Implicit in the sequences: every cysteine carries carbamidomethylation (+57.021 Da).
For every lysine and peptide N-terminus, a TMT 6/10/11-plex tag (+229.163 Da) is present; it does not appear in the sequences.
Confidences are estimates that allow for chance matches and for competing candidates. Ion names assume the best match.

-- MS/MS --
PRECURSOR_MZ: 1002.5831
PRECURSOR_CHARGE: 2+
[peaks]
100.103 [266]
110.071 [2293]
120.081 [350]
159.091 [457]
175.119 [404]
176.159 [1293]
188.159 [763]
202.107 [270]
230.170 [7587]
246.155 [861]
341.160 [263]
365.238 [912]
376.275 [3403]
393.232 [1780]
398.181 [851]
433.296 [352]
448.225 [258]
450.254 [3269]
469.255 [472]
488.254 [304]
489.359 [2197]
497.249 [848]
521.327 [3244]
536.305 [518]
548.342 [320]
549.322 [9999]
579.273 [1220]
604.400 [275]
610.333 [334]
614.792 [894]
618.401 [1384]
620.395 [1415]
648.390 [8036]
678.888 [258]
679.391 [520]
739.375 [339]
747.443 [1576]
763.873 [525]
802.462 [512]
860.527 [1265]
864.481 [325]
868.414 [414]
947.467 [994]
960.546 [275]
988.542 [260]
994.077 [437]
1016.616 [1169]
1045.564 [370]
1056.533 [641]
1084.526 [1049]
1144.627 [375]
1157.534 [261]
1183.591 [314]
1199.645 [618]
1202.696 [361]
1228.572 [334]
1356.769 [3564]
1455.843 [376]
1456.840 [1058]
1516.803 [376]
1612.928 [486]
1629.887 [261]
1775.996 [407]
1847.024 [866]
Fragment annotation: 376.275 -> y1 +K, 489.359 -> y2 +L, 618.401 -> y3 +E, 747.443 -> y4 +E, 860.527 -> y5 +I, 1016.616 -> y7 +GV, 1202.696 -> y8 +W, 1356.769 -> y10 +PG, 678.888 -> y10^2+, 1455.843 -> y11 +V, 393.232 -> b1 +Y, 450.254 -> b2 +G, 549.322 -> b3 +V, 648.390 -> b4 +V, 802.462 -> b6 +PG, 988.542 -> b7 +W, 1045.564 -> b8 +G, 1144.627 -> b9 +V, 365.238 -> a1, 521.327 -> a3, 620.395 -> a4, 960.546 -> a7, 341.160 -> internal PGW, 398.181 -> internal PGWG, 497.249 -> internal PGWGV, 610.333 -> internal PGWGVI, 159.091 -> imm. W, 230.170 -> whole tag
Hits:
#1 YGVVPGWGVIEELK (99%)
Calculated monoisotopic mass: 2003.1497 Da; Mass error: +0.9 ppm; Cleavages seen: 12 of 13; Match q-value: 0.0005; Measured neutral mass: 2003.152 Da; Stretches of unproven order: P5-G6

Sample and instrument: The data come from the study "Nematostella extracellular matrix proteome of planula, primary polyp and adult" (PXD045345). Material from Nematostella vectensis was analysed. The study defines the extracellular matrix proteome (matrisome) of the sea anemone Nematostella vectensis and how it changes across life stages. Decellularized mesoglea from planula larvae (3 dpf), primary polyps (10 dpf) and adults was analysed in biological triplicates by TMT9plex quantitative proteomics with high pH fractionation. The sample: material: decellularized mesoglea (extracellular matrix). Protease for the digest: trypsin. MS/MS acquired on Q Exactive.